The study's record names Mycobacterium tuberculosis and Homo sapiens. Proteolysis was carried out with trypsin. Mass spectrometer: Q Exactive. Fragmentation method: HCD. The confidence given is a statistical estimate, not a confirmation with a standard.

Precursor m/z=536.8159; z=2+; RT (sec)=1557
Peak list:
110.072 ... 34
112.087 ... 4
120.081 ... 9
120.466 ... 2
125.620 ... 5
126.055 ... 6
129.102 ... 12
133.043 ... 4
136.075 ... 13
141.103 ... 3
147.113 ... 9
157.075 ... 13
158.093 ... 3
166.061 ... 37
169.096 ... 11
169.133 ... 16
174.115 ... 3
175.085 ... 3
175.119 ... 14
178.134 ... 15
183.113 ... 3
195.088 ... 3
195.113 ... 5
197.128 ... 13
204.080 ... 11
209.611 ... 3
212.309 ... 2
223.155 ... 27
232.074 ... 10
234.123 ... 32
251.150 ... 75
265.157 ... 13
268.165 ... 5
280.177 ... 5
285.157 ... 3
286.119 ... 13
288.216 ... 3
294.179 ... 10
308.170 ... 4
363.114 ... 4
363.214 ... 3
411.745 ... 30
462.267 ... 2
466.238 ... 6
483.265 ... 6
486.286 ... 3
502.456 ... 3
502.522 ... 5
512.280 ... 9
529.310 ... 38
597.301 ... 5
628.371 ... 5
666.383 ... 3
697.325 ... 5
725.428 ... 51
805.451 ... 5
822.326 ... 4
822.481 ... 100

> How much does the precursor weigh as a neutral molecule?
1071.617 Da, i.e. (m/z − 1.00728) × 2.

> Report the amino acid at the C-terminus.
Arginine, written R.

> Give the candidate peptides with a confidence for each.
LHPPVPAVSR [almost certain, 98%]

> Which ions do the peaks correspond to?
  175.119 y1
  529.310 y5
  265.157 y5++
  628.371 y6
  725.428 y7
  363.214 y7++
  822.481 y8
  411.745 y8++
  251.150 b2
  158.093 y1-NH3
  512.280 y5-NH3
  805.451 y8-NH3
  223.155 a2
  141.103 int(PA-CO)
  169.096 int(PA)
  169.133 int(PV-CO)
  195.113 int(PP)
  197.128 int(PV)
  268.165 int(VPA)
  294.179 int(PPV)
  462.267 int(PPVPA)
  110.072 Imm-H
  112.087 Imm-R-NH3

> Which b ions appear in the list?
b2.

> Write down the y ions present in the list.
y1, y5, y6, y7 and y8.

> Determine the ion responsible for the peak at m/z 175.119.
Ion: y1. m/z: 175.119. Corresponds to the last residue (R), charge 1+.

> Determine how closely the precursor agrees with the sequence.
Using the theoretical m/z of 536.8167, one obtains an error of -1.6 ppm.